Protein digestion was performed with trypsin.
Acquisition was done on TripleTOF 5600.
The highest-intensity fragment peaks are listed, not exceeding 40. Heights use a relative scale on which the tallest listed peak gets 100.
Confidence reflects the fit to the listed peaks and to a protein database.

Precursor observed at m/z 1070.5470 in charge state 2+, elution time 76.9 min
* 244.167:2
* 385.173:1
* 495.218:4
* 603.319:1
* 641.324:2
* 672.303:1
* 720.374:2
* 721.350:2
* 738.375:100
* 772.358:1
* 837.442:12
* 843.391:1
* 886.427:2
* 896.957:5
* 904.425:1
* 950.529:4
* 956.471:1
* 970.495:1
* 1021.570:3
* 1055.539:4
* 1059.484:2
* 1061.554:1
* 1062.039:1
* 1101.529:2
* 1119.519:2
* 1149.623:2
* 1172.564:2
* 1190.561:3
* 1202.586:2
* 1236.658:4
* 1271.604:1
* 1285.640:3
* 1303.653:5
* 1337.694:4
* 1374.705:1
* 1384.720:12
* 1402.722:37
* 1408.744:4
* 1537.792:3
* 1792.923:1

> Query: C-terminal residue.
K, lysine.

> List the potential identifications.
LSFPSAEATSQAIVPPNGEPK
Reliability: very high

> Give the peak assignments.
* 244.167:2 y(2)
* 385.173:1 internal PSAE
* 495.218:4 internal PPNGE
* 603.319:1 b(6)
* 641.324:2 y(6)
* 672.303:1 ?
* 720.374:2 y(7)-H2O
* 721.350:2 y(7)-NH3
* 738.375:100 y(7)
* 772.358:1 ?
* 837.442:12 y(8)
* 843.391:1 ?
* 886.427:2 b(9)-H2O
* 896.957:5 y(18)^2+
* 904.425:1 b(9)
* 950.529:4 y(9)
* 956.471:1 ?
* 970.495:1 y(19)^2+
* 1021.570:3 y(10)
* 1055.539:4 ?
* 1059.484:2 ?
* 1061.554:1 parent-H2O^2+
* 1062.039:1 parent-NH3^2+
* 1101.529:2 b(11)-H2O
* 1119.519:2 b(11)
* 1149.623:2 y(11)
* 1172.564:2 b(12)-H2O
* 1190.561:3 b(12)
* 1202.586:2 ?
* 1236.658:4 y(12)
* 1271.604:1 ?
* 1285.640:3 b(13)-H2O
* 1303.653:5 b(13)
* 1337.694:4 y(13)
* 1374.705:1 ?
* 1384.720:12 b(14)-H2O
* 1402.722:37 b(14)
* 1408.744:4 y(14)
* 1537.792:3 y(15)
* 1792.923:1 y(18)

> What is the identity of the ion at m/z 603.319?
m/z: 603.319 | Ion: b(6) | Description: the first 6 residues (LSFPSA), charge 1+

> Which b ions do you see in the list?
b6, b9, b11, b12, b13 and b14.